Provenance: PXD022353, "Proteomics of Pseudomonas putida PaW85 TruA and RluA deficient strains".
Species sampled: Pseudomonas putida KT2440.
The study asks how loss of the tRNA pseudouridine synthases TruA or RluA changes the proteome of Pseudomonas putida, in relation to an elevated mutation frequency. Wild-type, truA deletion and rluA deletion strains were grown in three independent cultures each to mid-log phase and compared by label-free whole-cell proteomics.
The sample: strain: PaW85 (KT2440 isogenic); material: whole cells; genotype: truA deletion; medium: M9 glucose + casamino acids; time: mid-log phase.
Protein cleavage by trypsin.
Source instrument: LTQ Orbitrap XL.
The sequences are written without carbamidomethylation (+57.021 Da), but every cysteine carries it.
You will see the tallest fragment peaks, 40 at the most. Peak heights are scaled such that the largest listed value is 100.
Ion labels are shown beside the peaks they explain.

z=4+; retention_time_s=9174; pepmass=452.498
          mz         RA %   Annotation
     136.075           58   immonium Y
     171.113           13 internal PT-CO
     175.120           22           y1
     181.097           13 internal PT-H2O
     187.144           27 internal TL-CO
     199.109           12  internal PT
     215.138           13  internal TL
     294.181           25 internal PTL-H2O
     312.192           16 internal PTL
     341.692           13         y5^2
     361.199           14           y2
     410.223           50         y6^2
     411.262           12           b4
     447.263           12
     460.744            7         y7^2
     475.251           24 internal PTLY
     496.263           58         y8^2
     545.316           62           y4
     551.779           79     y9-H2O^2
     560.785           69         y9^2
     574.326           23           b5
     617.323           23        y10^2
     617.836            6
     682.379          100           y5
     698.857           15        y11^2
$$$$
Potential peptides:
* VPTLYIEATHHAIWR, almost certain
Modified residues: none
Chemical formula: C85H127N23O21
Cleavages seen: 10 of 14
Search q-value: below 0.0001
Observed mass: 1805.963 Da
Order not fixed by the main ion series: V1-L4, A12-I13